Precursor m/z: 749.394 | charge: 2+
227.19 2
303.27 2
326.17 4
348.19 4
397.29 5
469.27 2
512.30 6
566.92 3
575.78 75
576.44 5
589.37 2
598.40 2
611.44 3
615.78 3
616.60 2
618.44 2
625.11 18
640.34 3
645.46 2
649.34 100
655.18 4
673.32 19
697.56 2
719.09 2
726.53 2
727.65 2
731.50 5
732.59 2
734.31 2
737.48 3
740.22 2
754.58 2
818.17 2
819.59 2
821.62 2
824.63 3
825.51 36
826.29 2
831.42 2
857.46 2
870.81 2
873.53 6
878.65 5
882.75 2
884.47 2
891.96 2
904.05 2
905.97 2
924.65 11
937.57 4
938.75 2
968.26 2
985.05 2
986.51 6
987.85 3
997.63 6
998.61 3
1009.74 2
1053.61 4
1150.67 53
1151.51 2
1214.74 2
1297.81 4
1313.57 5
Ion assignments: 397.29 -> y3, 512.30 -> y4, 825.51 -> y7, 924.65 -> y8, 1053.61 -> y9, 1150.67 -> y10, 575.78 -> y10^2+, 1297.81 -> y11, 649.34 -> y11^2+, 348.19 -> b3, 673.32 -> b6, 873.53 -> b8, 986.51 -> b9, 1214.74 -> b11, 1313.57 -> b12, 737.48 -> y6-NH3, 1151.51 -> y10 M+1
Top hit: AEFPEVAELDLVR(+10), secure, 99%
PTMs: a heavy SILAC label on R13 | Theoretical neutral mass: 1496.7750 Da | Intensity explained: 72% | Cleavages seen: 10 of 12 | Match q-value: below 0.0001 | From protein: Probable glycine dehydrogenase (decarboxylating) subunit 2 (gcvPB, A6QH79) | Protein's organism: Staphylococcus aureus

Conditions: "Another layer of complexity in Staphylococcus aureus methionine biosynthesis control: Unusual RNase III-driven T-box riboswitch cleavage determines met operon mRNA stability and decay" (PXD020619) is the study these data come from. organism=Staphylococcus aureus subsp. aureus str. Newman. Digestion: trypsin. Fragmented using CID. Expect fragment mass errors of up to 0.5 m/z.